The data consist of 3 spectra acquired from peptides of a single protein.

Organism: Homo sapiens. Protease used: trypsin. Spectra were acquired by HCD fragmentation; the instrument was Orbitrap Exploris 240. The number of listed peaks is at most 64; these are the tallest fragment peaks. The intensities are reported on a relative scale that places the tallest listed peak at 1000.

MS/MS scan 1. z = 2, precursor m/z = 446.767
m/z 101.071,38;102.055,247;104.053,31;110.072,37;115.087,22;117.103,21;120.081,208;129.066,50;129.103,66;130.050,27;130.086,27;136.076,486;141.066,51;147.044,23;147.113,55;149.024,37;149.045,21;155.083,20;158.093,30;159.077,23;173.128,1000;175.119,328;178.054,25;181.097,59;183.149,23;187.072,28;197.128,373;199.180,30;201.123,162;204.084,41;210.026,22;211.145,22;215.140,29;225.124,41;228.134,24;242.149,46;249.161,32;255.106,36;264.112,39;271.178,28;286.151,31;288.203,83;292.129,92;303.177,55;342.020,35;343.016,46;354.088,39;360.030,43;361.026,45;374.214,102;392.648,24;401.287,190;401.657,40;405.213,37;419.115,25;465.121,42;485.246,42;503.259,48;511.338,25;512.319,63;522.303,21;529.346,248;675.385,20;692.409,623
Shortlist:
1) SLYQLIR (prob. 99%)
Interpreted peaks: 101.071 = Q immonium | 136.076 = Y immonium | 158.093 = y1-NH3 | 173.128 = a2 | 175.119 = y1 | 201.123 = b2 | 242.149 = QL internal | 271.178 = y2-NH3 | 288.203 = y2 | 292.129 = YQ internal | 401.287 = y3 | 405.213 = LYQ internal | 511.338 = y4-H2O | 512.319 = y4-NH3 | 529.346 = y4 | 675.385 = y5-NH3 | 692.409 = y5

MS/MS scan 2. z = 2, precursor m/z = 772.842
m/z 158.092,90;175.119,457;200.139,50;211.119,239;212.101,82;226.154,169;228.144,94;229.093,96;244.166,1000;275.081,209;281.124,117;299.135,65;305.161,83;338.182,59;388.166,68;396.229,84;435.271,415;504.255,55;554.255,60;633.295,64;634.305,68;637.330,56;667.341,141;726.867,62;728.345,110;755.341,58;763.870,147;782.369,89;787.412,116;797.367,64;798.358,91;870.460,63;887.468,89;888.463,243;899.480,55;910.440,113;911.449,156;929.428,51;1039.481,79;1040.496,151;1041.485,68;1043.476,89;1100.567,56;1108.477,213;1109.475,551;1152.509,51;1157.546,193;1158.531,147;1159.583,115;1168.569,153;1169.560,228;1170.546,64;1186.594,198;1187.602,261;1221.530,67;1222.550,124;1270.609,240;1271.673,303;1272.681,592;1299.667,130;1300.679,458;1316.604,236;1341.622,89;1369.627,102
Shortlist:
1) NC(+57.02)LNNFDLSEYR (prob. 99%)
Interpreted peaks: 158.092 = y1-NH3 | 175.119 = y1 | 275.081 = b2 | 338.182 = y2 | 388.166 = b3 | 554.255 = y4 | 667.341 = y5 | 782.369 = y6 | 929.428 = y7 | 1043.476 = y8 | 1270.609 = y10

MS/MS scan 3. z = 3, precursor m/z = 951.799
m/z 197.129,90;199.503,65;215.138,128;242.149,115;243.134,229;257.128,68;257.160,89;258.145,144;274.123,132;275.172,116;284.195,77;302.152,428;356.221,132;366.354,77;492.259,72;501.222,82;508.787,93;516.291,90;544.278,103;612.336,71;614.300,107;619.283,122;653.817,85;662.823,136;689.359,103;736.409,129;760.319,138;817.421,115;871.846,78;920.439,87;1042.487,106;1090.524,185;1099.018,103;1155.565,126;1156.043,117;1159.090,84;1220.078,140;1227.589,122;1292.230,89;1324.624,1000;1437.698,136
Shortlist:
1) MGILELLDEEC(+57.02)LLPHGTDENWLQK (prob. 99%)
Interpreted peaks: 215.138 = LE-CO internal | 242.149 = LQ internal | 243.134 = LE internal | 257.160 = y2-H2O | 258.145 = y2-NH3 | 274.123 = C(+57.02)L internal | 275.172 = y2 | 284.195 = GIL internal | 302.152 = b3 | 356.221 = ILE internal | 544.278 = b5 | 614.300 = y10++ | 653.817 = y11-H2O++ | 662.823 = y11++ | 817.421 = y6 | 920.439 = y15++ | 1042.487 = y17++ | 1090.524 = y9 | 1099.018 = y18++ | 1155.565 = y19++ | 1220.078 = y20++ | 1227.589 = y10 | 1324.624 = y11 | 1437.698 = y12

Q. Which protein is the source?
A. Unconventional myosin-Vc (MYO5C, Q9NQX4).